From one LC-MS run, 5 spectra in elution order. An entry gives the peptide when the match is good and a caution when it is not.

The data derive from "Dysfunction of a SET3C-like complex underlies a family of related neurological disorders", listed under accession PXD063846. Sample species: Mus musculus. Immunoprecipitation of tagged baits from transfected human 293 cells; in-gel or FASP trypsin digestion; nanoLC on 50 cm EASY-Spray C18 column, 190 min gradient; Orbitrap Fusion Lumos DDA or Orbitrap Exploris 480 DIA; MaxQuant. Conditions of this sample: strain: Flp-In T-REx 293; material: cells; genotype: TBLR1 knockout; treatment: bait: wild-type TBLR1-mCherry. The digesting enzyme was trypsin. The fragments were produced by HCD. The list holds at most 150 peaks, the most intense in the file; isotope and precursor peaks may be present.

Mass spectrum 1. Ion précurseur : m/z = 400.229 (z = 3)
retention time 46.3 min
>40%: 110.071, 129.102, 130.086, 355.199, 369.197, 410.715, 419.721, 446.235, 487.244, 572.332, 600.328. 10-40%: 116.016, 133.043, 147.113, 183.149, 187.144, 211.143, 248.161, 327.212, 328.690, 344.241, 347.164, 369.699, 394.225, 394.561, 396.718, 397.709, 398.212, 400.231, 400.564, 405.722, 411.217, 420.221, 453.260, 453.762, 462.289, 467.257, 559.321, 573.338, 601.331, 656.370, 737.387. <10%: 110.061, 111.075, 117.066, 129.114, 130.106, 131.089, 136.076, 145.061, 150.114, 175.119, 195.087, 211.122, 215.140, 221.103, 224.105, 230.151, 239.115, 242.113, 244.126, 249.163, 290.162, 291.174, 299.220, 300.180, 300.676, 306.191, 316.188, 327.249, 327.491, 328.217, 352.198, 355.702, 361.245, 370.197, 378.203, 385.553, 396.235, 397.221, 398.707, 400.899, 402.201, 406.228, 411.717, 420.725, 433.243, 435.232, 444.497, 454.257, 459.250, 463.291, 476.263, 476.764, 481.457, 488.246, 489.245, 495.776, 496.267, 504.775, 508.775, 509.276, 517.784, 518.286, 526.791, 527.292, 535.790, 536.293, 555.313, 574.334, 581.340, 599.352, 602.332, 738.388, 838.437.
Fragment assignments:
  147.113 y1
  248.161 y2
  361.245 y3
  462.289 y4
  599.352 y5
  300.180 y5^2
  327.212 b3
  487.244 b4
  244.126 b4^2
  600.328 b5
  737.387 b6
  369.197 b6^2
  838.437 b7
  419.721 b7^2
  476.263 b8^2
  526.791 b9^2
  129.102 y1-H2O
  130.086 y1-NH3
  230.151 y2-H2O
  581.340 y5-H2O
  291.174 y5-H2O^2
  410.715 b7-H2O^2
  467.257 b8-H2O^2
  517.784 b9-H2O^2
  129.114 a1
  299.220 a3
  459.250 a4
  572.332 a5
  394.225 precursor-H2O^3
  400.231 precursor^3
  187.144 internal-TL-CO
  215.140 internal-TL
  221.103 internal-HT-H2O
  239.115 internal-HT
  316.188 internal-TLT
  352.198 internal-IHT
  110.071 imm H
  133.043 imm C(cam)
  111.075 imm H isotope
  130.106 y1-H2O isotope
  131.089 y1-NH3 isotope
  249.163 y2 isotope
  328.217 b3 isotope
  369.699 b6^2 isotope
  370.197 b6^2 2nd isotope
  394.561 precursor-H2O^3 isotope
  400.564 precursor^3 isotope
  400.899 precursor^3 2nd isotope
  411.217 b7-H2O^2 isotope
  411.717 b7-H2O^2 2nd isotope
  420.221 b7^2 isotope
  420.725 b7^2 2nd isotope
  463.291 y4 isotope
  476.764 b8^2 isotope
  488.246 b4 isotope
  518.286 b9-H2O^2 isotope
  527.292 b9^2 isotope
  573.338 a5 isotope
  601.331 b5 isotope
  602.332 b5 2nd isotope
  738.388 b6 isotope
Sequence: RGIC[+57.0215]IHTLTK
Probability: 99%
Chemical formula: C51H91N17O14S
Cleavages seen: 7 of 9
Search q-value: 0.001
Neutral mass: 1197.665 Da

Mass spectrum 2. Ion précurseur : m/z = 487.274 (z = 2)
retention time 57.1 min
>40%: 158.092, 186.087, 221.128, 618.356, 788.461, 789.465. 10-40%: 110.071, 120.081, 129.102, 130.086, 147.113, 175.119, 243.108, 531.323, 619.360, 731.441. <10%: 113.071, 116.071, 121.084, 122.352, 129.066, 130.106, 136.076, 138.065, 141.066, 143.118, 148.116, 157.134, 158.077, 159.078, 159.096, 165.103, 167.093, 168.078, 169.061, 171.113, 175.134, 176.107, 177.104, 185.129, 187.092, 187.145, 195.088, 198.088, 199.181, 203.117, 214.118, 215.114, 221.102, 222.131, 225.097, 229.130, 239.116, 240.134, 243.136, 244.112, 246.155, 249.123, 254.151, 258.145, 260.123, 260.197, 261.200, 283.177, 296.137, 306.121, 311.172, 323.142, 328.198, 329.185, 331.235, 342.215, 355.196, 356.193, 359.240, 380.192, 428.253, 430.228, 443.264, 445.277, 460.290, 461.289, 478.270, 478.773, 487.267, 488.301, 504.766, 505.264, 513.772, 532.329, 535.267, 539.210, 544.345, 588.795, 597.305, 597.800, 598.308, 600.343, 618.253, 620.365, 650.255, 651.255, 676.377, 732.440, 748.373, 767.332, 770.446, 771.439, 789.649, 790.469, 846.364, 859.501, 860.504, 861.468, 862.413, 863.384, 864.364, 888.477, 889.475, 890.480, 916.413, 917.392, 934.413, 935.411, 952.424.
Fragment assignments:
  175.119 y1
  246.155 y2
  359.240 y3
  460.290 y4
  531.323 y5
  618.356 y6
  731.441 y7
  788.461 y8
  859.501 y9
  186.087 b2
  243.108 b3
  356.193 b4
  229.130 y2-NH3
  342.215 y3-NH3
  443.264 y4-NH3
  600.343 y6-H2O
  770.446 y8-H2O
  771.439 y8-NH3
  168.078 b2-H2O
  225.097 b3-H2O
  158.092 a2
  215.114 a3
  328.198 a4
  478.270 precursor-H2O^2
  129.066 internal-AG
  141.066 internal-SA-H2O
  143.118 internal-GL-CO
  157.134 internal-IA-CO
  159.078 internal-SA
  171.113 internal-GL
  185.129 internal-IA
  240.134 internal-GLS-H2O
  258.145 internal-GLS
  260.123 internal-SAT
  159.096 a2 isotope
  187.092 b2 isotope
  244.112 b3 isotope
  478.773 precursor-H2O^2 isotope
  532.329 y5 isotope
  619.360 y6 isotope
  620.365 y6 2nd isotope
  732.440 y7 isotope
  789.465 y8 isotope
  790.469 y8 2nd isotope
  860.504 y9 isotope
Sequence: [+57.0215]-GAGLSATIAR
Probability: 75%
Neutral mass: 972.533 Da

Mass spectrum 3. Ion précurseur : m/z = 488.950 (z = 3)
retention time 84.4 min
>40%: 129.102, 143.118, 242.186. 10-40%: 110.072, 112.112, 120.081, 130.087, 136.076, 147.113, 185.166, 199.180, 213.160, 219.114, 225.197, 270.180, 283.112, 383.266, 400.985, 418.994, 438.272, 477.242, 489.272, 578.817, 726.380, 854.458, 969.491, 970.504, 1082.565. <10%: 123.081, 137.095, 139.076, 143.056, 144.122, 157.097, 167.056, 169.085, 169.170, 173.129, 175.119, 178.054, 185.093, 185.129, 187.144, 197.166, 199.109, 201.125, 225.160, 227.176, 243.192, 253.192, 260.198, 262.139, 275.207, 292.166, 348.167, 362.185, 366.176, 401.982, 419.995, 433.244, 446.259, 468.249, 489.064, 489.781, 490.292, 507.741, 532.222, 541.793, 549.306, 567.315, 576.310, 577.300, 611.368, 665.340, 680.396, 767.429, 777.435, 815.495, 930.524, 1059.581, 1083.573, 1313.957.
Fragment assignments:
  147.113 y1
  275.207 y2
  438.272 y3
  567.315 y4
  680.396 y5
  767.429 y6
  854.458 y7
  969.491 y8
  1082.565 y9
  541.793 y9^2
  270.180 b2
  383.266 b3
  611.368 b5
  129.102 y1-H2O
  130.087 y1-NH3
  549.306 y4-H2O
  143.118 a1
  242.186 a2
  136.076 imm Y
  144.122 a1 isotope
  243.192 a2 isotope
  1083.573 y9 isotope
Sequence: [+57.0215]-IVLLDSSLEYKK
Probability: 70%
Neutral mass: 1463.828 Da

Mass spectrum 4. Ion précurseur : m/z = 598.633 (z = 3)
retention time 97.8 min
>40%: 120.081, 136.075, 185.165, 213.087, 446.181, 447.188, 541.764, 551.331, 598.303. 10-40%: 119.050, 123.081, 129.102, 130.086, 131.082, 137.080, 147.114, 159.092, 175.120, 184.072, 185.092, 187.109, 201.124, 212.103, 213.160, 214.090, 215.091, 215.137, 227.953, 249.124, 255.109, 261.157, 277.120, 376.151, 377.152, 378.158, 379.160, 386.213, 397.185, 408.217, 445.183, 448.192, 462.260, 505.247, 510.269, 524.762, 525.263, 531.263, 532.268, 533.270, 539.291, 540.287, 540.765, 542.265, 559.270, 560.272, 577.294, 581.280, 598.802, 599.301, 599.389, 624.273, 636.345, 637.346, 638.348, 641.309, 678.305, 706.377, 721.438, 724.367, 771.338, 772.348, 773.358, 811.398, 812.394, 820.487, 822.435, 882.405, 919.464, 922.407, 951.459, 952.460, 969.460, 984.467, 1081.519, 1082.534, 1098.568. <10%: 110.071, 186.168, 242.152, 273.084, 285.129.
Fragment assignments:
  175.120 y1
  577.294 y5
  724.367 y6
  811.398 y7
  969.460 y9
  212.103 b2
  397.185 b4
  510.269 b5
  641.309 b6
  560.272 y5-NH3
  951.459 y9-H2O
  120.081 imm F
  812.394 y7 isotope
  952.460 y9-H2O isotope
Sequence: PNANLMLASASFDSTVR
Probability: 99%
Chemical formula: C76H124N22O26S
Cleavages seen: 9 of 16
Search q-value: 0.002
Neutral mass: 1792.877 Da

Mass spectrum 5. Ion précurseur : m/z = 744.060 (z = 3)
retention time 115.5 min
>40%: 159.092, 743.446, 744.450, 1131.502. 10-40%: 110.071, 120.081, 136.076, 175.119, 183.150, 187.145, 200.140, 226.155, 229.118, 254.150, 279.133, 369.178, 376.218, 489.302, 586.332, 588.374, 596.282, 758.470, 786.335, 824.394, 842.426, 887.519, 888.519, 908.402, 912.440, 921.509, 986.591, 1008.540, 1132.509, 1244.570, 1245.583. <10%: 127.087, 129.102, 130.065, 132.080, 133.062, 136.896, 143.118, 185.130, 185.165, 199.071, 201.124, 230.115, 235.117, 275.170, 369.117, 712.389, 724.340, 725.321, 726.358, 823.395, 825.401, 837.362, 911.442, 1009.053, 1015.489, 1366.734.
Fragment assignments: nothing assigned
Sequence: no peptide assigned
Neutral mass: 2229.158 Da